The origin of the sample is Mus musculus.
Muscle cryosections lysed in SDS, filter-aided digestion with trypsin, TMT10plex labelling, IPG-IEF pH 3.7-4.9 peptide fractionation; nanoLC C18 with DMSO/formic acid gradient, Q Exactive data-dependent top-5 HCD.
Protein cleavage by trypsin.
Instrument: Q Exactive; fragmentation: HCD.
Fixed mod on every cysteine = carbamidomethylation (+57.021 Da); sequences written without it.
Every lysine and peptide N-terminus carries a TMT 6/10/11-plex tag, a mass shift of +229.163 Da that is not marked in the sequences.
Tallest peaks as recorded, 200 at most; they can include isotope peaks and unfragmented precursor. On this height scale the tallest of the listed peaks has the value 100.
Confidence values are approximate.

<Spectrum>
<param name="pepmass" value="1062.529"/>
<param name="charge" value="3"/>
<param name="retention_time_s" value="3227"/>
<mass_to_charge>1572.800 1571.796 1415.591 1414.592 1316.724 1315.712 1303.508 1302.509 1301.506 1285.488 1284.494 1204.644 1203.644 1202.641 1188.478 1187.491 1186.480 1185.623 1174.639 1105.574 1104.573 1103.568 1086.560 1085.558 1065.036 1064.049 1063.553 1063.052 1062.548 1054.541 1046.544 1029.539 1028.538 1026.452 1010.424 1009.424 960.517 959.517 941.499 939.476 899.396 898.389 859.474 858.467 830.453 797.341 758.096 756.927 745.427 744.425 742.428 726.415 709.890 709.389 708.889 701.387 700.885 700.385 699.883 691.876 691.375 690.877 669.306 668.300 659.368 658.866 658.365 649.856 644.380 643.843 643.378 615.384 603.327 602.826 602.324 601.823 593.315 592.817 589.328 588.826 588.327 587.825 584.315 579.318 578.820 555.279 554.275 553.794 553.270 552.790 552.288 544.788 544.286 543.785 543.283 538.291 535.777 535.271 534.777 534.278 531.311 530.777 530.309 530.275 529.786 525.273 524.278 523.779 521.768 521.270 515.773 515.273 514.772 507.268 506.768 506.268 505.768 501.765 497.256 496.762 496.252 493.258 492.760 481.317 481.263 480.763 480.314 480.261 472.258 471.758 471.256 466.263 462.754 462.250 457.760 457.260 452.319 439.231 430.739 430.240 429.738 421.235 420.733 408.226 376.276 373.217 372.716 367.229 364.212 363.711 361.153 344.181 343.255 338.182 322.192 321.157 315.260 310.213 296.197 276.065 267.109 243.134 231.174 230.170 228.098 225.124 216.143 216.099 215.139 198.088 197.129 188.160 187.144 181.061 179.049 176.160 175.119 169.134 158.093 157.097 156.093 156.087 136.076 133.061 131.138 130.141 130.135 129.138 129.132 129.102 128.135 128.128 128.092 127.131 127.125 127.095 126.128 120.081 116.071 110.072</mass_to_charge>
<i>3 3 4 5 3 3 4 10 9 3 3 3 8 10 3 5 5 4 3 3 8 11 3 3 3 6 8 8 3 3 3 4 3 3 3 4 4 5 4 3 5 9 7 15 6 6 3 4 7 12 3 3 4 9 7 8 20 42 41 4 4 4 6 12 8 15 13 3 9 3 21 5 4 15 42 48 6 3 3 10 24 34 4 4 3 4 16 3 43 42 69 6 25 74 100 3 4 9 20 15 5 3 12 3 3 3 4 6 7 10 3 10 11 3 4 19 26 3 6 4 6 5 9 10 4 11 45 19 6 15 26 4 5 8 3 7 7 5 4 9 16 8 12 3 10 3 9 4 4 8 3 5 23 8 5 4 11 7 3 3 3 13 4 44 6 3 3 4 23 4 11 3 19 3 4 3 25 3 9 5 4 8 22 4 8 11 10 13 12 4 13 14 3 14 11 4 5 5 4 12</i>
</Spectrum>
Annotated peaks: {"175.119": "y1", "338.182": "y2", "439.231": "y3", "496.252": "y4", "553.270": "y5", "668.300": "y6", "797.341": "y7", "898.389": "y8", "1026.452": "y9", "1186.480": "y10", "1301.506": "y11", "1414.592": "y12", "343.255": "b1", "480.314": "b2", "643.378": "b3", "322.192": "b3 2+", "744.425": "b4", "372.716": "b4 2+", "858.467": "b5", "429.738": "b5 2+", "959.517": "b6", "480.261": "b6 2+", "1046.544": "b7", "523.779": "b7 2+", "1103.568": "b8", "552.288": "b8 2+", "1202.641": "b9", "601.823": "b9 2+", "1315.712": "b10", "658.365": "b10 2+", "708.889": "b11 2+", "158.093": "y1-NH3", "321.157": "y2-NH3", "1009.424": "y9-NH3", "726.415": "b4-H2O", "363.711": "b4-H2O 2+", "420.733": "b5-H2O 2+", "941.499": "b6-H2O", "471.256": "b6-H2O 2+", "1028.538": "b7-H2O", "514.772": "b7-H2O 2+", "1085.558": "b8-H2O", "543.283": "b8-H2O 2+", "592.817": "b9-H2O 2+", "593.315": "b9-NH3 2+", "649.856": "b10-NH3 2+", "699.883": "b11-H2O 2+", "315.260": "a1", "452.319": "a2", "615.384": "a3", "1174.639": "a9", "129.102": "GV-CO internal", "157.097": "GV internal", "187.144": "LT-CO internal", "197.129": "LT-H2O internal", "198.088": "TN-H2O internal", "215.139": "LT internal", "216.099": "TN internal", "225.124": "LE-H2O internal", "243.134": "LE internal", "276.065": "DC internal", "344.181": "TLE internal", "110.072": "immonium H", "136.076": "immonium Y", "230.170": "cleaved tag", "126.128": "reporter ion", "127.125": "reporter ion", "127.131": "reporter ion", "128.128": "reporter ion", "128.135": "reporter ion", "129.132": "reporter ion", "129.138": "reporter ion", "130.135": "reporter ion", "130.141": "reporter ion", "131.138": "reporter ion", "216.143": "LT internal iso1", "231.174": "cleaved tag iso1", "364.212": "b4-H2O 2+ iso1", "373.217": "b4 2+ iso1", "421.235": "b5-H2O 2+ iso1", "430.240": "b5 2+ iso1", "430.739": "b5 2+ iso2", "471.758": "b6-H2O 2+ iso1", "472.258": "b6-H2O 2+ iso2", "480.763": "b6 2+ iso1", "481.263": "b6 2+ iso2", "481.317": "b2 iso1", "515.273": "b7-H2O 2+ iso1", "515.773": "b7-H2O 2+ iso2", "524.278": "b7 2+ iso1", "543.785": "b8-H2O 2+ iso1", "544.286": "b8-H2O 2+ iso2", "544.788": "b8-H2O 2+ iso3", "552.790": "b8 2+ iso1", "554.275": "y5 iso1", "555.279": "y5 iso2", "602.324": "b9 2+ iso1", "602.826": "b9 2+ iso2", "603.327": "b9 2+ iso3", "644.380": "b3 iso1", "658.866": "b10 2+ iso1", "659.368": "b10 2+ iso2", "669.306": "y6 iso1", "700.385": "b11-H2O 2+ iso1", "700.885": "b11-H2O 2+ iso2", "701.387": "b11-H2O 2+ iso3", "709.389": "b11 2+ iso1", "709.890": "b11 2+ iso2", "745.427": "b4 iso1", "859.474": "b5 iso1", "899.396": "y8 iso1", "960.517": "b6 iso1", "1010.424": "y9-NH3 iso1", "1029.539": "b7-H2O iso1", "1086.560": "b8-H2O iso1", "1104.573": "b8 iso1", "1105.574": "b8 iso2", "1187.491": "y10 iso1", "1203.644": "b9 iso1", "1204.644": "b9 iso2", "1302.509": "y11 iso1", "1303.508": "y11 iso2", "1316.724": "b10 iso1", "1415.591": "y12 iso1"}
Interpretation: IHYTNTSGVLTLEILDCQTEDGGTYR
Certainty: very high, 99%
Mods: only the fixed ones | Monoisotopic mass: 3184.5549 Da | Matched intensity: 77% | Backbone bonds with an ion: 23 of 25 | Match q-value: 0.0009 | Precursor neutral mass: 3184.565 Da